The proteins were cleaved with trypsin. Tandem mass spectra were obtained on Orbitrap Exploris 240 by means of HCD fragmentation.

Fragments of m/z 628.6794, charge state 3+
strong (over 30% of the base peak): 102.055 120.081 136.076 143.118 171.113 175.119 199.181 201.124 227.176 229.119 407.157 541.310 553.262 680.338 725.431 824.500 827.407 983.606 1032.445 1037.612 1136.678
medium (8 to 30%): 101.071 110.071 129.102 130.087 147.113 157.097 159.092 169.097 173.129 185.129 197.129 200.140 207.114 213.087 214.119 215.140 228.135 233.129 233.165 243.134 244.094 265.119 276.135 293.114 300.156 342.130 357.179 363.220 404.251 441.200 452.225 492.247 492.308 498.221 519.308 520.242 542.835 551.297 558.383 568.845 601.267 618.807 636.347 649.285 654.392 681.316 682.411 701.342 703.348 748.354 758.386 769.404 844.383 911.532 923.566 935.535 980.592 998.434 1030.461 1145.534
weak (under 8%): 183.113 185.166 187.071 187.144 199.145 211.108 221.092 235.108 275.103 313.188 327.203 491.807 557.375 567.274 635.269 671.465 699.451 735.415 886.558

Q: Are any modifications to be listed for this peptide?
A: Negative.

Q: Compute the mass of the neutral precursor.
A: First m/z − 1.00728, then × 3: 1883.016 Da.

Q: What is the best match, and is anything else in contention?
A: VEYENLVGGVVAIHSGLK (secure, 99%)

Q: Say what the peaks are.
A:
147.113	y1
404.251	y4
541.310	y5
654.392	y6
725.431	y7
363.220	y7^2
824.500	y8
923.566	y9
980.592	y10
1037.612	y11
519.308	y11^2
1136.678	y12
568.845	y12^2
682.411	y14^2
229.119	b2
635.269	b5
748.354	b6
129.102	y1-H2O
130.087	y1-NH3
211.108	b2-H2O
201.124	a2
214.119	int(VGG)
313.188	int(VGGV)
327.203	int(NLV)
357.179	int(ENL)
407.157	int(YEN)
520.242	int(YENL)
102.055	immonium E
110.071	immonium H
136.076	immonium Y

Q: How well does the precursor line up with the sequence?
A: The calculated m/z is 628.6790, so the error is +0.6 ppm.

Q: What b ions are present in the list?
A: b2, b5 and b6.

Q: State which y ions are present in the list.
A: y1, y4, y5, y6, y7, y8, y9, y10, y11, y12 and y14.